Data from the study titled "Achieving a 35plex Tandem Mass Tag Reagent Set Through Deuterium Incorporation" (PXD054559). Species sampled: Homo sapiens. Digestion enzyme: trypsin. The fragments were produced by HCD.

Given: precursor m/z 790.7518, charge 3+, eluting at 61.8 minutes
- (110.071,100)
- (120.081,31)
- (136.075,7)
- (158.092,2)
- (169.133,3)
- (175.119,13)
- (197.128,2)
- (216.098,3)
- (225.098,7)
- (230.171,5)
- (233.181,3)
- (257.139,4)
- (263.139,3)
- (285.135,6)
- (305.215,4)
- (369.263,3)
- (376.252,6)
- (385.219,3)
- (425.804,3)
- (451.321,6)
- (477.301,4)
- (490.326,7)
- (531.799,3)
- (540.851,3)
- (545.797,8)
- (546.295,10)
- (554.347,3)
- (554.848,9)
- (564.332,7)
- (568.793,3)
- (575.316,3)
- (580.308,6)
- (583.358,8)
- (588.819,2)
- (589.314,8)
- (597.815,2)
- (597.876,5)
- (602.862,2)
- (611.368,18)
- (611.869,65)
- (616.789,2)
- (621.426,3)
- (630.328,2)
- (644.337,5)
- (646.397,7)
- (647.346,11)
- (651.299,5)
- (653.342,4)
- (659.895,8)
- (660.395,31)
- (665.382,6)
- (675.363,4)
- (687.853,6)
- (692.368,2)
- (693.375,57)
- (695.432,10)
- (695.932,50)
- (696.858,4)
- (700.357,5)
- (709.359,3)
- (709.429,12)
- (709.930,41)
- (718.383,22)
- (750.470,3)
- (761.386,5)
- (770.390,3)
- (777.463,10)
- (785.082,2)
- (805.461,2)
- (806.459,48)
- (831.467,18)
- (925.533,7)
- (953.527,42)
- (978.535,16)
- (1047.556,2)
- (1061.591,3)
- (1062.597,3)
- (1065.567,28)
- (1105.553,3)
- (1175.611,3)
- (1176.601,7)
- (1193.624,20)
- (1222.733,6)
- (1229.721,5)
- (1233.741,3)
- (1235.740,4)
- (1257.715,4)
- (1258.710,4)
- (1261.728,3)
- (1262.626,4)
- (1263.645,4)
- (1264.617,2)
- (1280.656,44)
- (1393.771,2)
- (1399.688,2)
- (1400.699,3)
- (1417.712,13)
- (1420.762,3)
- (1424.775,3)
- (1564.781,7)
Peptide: [+304.2071]-ATSEIFHSQSFLATGSNLR
Match probability: 0.99
Competing matches: none
Modifications: a TMTpro tag on the N-terminus
Monoisotopic mass: 2369.2300 Da
Share of listed intensity explained: 61%
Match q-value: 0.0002
Protein match: Septin-10 (SEPTIN10, Q9P0V9)
Position in protein: 425-443
Marked peaks: y1+ +R at 175.119, y5+ at 546.295, y6+ +T at 647.346, y7+ +A at 718.383, y8+ +L at 831.467, y9+ +F at 978.535, y10+ +S at 1065.567, y11+ +Q at 1193.624, y12+ +S at 1280.656, y13+ +H at 1417.712, y13++ at 709.359, y14+ +F at 1564.781, b1+ +[+304.2071]-A at 376.252, b2+ +T at 477.301, b3+ +S at 564.332, b4+ +E at 693.375, b5+ +I at 806.459, b6+ +F at 953.527, b7++ +H at 545.797, b8++ +S at 589.314, b9++ +Q at 653.342, b10++ +S at 696.858, b11++ +F at 770.390, y1-NH3+ at 158.092, y3-NH3+ at 385.219, y6-NH3+ at 630.328, y10-H2O+ at 1047.556, y11-H2O+ at 1175.611, y11-NH3+ at 1176.601, y12-H2O+ at 1262.626, y12-NH3+ at 1263.645, y13-H2O+ at 1399.688, y13-NH3+ at 1400.699, y13-H2O++ at 700.357, b4-H2O+ at 675.363, b8-H2O++ at 580.308, b9-H2O++ at 644.337, b10-H2O++ at 687.853, b11-H2O++ at 761.386, a4+ at 665.382, a6+ at 925.533, precursor-NH3+++ at 785.082, internal SQ at 216.098, internal HS at 225.098, internal FH-CO at 257.139, internal FH at 285.135, immonium H at 110.071, immonium F at 120.081, cleaved tag at 305.215